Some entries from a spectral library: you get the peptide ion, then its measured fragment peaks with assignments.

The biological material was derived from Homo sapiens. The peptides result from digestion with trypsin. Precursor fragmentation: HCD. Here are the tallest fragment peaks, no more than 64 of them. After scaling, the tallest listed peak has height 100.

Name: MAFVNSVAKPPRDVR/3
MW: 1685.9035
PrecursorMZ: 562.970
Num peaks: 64
101.071 5
102.055 5
104.053 21 Imm-M
110.071 24
120.081 52 Imm-F
129.102 17
130.068 10
130.086 7
136.075 14
137.116 8
147.112 11
155.127 6
175.089 25 a2
175.118 15 y1
181.097 4
185.127 6
191.117 4 int AF-CO
201.123 15
203.084 27 b2
209.091 5
209.103 8
212.102 6
217.136 6
219.112 5 int AF
219.149 13 int FV-CO
221.128 24
223.155 4
229.117 8
247.143 5 int FV
251.150 4
274.186 100 y2
300.155 5
301.149 5 int VNS
350.152 19 b3
381.151 6
382.208 4
408.223 5
421.181 4
439.212 11
469.779 5 y8++
519.314 6 y9++
535.297 5
545.281 6
584.242 4
611.336 8 y11-NH3++
619.850 37 y11++
641.396 6
660.870 4 y12-NH3++
669.384 23 y12++
709.327 6
721.839 12
722.400 8 y6-NH3
726.376 6
739.417 10 y6
742.918 22 y13++
778.439 19 y14++
780.362 4
851.471 7
877.417 15
891.348 4
965.513 21
1064.580 12
1211.648 12
1282.686 7
Confidence: 90%

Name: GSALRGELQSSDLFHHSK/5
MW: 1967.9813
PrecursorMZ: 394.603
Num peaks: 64
101.071 24 Imm-Q
110.071 57 Imm-H
117.066 27 a2
120.081 54 Imm-F
129.066 15
129.102 32 y1-H2O
130.086 16 y1-NH3
131.081 20
136.075 14
143.118 14
145.060 25 b2
147.112 24 y1
157.061 12
159.091 14
159.112 18
185.127 16
185.164 43
196.800 13
198.087 12 b3-H2O
201.123 48
213.159 11
216.088 18
217.092 24
225.098 18
233.164 12
234.144 29 y2
272.087 14 int SSD-H2O
275.124 31
285.134 12
290.097 15 int SSD
300.108 14
301.112 64
306.694 19
327.171 18 b7-H2O++
328.168 25 y5++
343.170 11 int RGE
353.192 24 y3-H2O
371.202 53 y3
376.143 13
378.721 21
384.710 23 y6++
389.240 16
422.191 12 int FHH
428.260 16 int SALR
442.224 21 y7++
456.255 31 int LRGE
485.739 22 y8++
490.251 13 y4-H2O
499.298 24
508.262 41 y4
527.292 50
529.256 14 y9++
557.308 16
575.319 100
575.767 11
602.339 17
614.325 18
617.370 12
640.374 17
643.351 21 a7
655.329 45 y5
671.345 73 b7
688.403 18
768.417 17 y6
Confidence: 99%

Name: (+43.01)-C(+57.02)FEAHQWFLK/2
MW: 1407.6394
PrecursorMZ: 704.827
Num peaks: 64
102.055 12 Imm-E
110.072 21 Imm-H
120.081 51 Imm-F
129.102 97 y1-H2O
130.065 13
130.086 32 y1-NH3
133.043 26 Imm-C(cam)
136.075 22
147.113 84 y1
159.091 23 Imm-W
176.049 40 a1
204.044 100 b1
216.098 13
242.076 9
242.186 14 y2-H2O
260.104 11
260.197 49 y2
272.172 22
277.117 7 int FE
280.111 14
332.128 6
351.111 30 b2
407.265 26 y3
409.229 10
437.148 11
465.255 6 y7++
480.154 14 b3
529.772 6 y8++
544.270 14
593.343 27 y4
595.826 7
603.311 23 y9++
622.300 17
669.342 14
674.319 6
674.817 7
675.313 18
683.324 86
685.860 20
688.238 10
696.313 54 precursor-NH3++
712.351 12
717.869 54
721.400 26 y5
770.396 7
779.409 14
810.902 18
816.303 15 b6
820.436 7
858.465 44 y6
879.933 41
929.497 40 y7
933.459 12
952.554 7
985.347 6 b7-NH3
1002.383 20 b7
1035.517 6
1058.539 34 y8
1103.609 12
1106.436 12
1132.411 11
1149.457 24 b8
1205.605 35 y9
1262.529 6 b9
Confidence: 99%

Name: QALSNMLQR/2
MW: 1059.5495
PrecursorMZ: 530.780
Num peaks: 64
110.071 5
120.081 13
129.102 19
130.086 5
136.075 7
147.112 3
154.097 25
155.081 16
172.107 21 a2
173.127 9 int LS-CO
175.118 26 y1
182.092 34 b2-H2O
183.076 7 b2-NH3
185.165 11
197.128 7
199.180 6
200.102 17 b2
201.122 10 int LS
202.082 6 int SN
211.107 5
213.159 6
215.139 35
217.136 5
226.118 3
227.175 5
232.140 32
243.133 31
244.133 6
268.165 7
286.149 9 y2-NH3
295.176 8 b3-H2O
296.159 14 b3-NH3
303.176 21 y2
313.186 10 b3
356.215 4
383.190 4 b4-NH3
404.186 6
404.232 3
416.260 21 y3
439.204 6
454.972 7
479.229 5
494.717 11
497.234 5 b5-NH3
503.722 5
505.233 13
513.264 9
521.775 100 precursor-H2O++
547.301 25 y4
553.260 12
608.285 5
609.804 13
628.276 8 b6-NH3
634.278 9
644.319 5 y5-NH3
661.344 28 y5
730.370 8 y6-H2O
731.347 10 y6-NH3
748.375 73 y6
762.372 8
861.459 58 y7
877.400 9
932.497 10 y8
1006.442 9
Confidence: 99%